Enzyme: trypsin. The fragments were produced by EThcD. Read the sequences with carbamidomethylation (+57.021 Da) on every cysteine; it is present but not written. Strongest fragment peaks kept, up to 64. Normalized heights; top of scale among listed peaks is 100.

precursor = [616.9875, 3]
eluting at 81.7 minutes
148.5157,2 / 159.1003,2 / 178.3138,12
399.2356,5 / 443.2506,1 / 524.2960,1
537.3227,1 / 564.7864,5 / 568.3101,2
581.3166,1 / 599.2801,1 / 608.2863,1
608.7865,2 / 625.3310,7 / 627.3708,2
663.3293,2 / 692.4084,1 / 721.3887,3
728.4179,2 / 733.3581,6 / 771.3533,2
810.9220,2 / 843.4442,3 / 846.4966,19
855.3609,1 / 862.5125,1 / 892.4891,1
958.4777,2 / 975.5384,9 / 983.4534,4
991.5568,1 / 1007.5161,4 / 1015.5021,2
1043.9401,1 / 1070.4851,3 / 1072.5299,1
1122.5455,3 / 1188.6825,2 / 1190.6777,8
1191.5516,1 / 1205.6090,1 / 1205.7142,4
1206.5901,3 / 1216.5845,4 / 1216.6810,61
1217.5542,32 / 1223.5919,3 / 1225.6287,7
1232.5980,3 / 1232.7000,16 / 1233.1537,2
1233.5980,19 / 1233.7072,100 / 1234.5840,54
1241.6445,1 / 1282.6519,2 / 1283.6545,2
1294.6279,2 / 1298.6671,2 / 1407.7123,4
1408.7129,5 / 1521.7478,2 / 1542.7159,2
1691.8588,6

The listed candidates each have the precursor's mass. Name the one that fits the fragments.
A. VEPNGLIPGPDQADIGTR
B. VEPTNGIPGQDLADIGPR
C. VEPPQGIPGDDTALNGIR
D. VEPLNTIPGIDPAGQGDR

C fits best.

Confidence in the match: 99%
Matched peaks:
- 564.7864: y11(2+)
- 1241.6445: y12
- 1298.6671: y13
- 810.9220: y16(2+)
- 159.1003: z1
- 443.2506: z4
- 627.3708: z6
- 728.4179: z7
- 843.4442: z8
- 958.4777: z9
- 1015.5021: z10
- 1225.6287: z12
- 1282.6519: z13
- 721.3887: b7
- 568.3101: c5
- 625.3310: c6
- 892.4891: c9
- 1007.5161: c10
- 1122.5455: c11
- 1223.5919: c12
- 1294.6279: c13
- 1407.7123: c14
- 1521.7478: c15
- 1691.8588: c17
- 1408.7129: y14-H2O
- 1283.6545: z13+H